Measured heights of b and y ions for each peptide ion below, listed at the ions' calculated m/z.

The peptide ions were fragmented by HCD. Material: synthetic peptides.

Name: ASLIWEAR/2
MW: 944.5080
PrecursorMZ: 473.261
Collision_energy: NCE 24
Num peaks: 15
159.076 7 b2
175.119 2 y1
246.156 9 y2
272.160 16 b3
281.143 1 y4^2+
337.685 7 y5^2+
375.199 12 y3
385.245 6 b4
394.227 6 y6^2+
437.743 1 y7^2+
561.278 100 y4
571.324 1 b5
674.362 52 y5
787.446 17 y6
874.478 4 y7

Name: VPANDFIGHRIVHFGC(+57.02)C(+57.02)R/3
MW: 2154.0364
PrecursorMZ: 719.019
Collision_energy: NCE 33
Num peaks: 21
175.119 24 y1
197.128 16 b2
268.166 4 b3
335.150 3 y2
418.668 5 y6^2+
552.202 11 y4
602.795 5 y9^2+
610.830 7 b11^2+
671.324 14 y10^2+
699.270 18 y5
699.835 55 y11^2+
756.377 45 y12^2+
757.388 4 b7
829.911 86 y13^2+
836.329 17 y6
887.425 26 y14^2+
935.397 9 y7
944.446 83 y15^2+
979.965 100 y16^2+
1028.491 34 y17^2+
1048.482 9 y8

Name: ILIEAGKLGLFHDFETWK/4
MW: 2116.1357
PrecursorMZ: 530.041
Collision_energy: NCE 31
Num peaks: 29
147.113 24 y1
227.175 93 b2
333.192 22 y2
340.259 2 b3
434.240 21 y3
481.722 30 y7^2+
526.609 5 y13^3+
540.339 9 b5
550.288 31 y14^3+
555.256 10 y8^2+
563.282 7 y4
593.302 29 y15^3+
611.798 1 y9^2+
630.996 78 y16^3+
640.309 22 y10^2+
668.691 21 y17^3+
696.851 28 y11^2+
710.351 25 y5
725.456 1 b7
760.898 11 y12^2+
789.409 43 y13^2+
824.928 100 y14^2+
889.449 98 y15^2+
945.991 8 y16^2+
962.437 25 y7
1109.505 16 y8
1222.589 3 y9
1279.611 18 y10
1392.695 9 y11

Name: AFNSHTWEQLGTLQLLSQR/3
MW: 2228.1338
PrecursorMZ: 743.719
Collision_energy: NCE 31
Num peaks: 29
175.119 21 y1
219.113 8 b2
252.150 3 y4^2+
303.178 10 y2
333.156 3 b3
390.210 73 y3
422.690 3 b7^2+
429.264 2 y7^2+
487.212 10 b8^2+
503.294 68 y4
551.241 28 b9^2+
557.247 12 b5
607.783 13 b10^2+
616.378 76 y5
636.294 9 b11^2+
658.294 19 b6
686.818 9 b12^2+
744.436 100 y6
844.374 16 b7
857.520 32 y7
863.931 5 b15^2+
958.568 24 y8
973.416 33 b8
1015.589 70 y9
1101.475 56 b9
1128.674 14 y10
1214.559 20 b10
1271.580 11 b11
1372.628 6 b12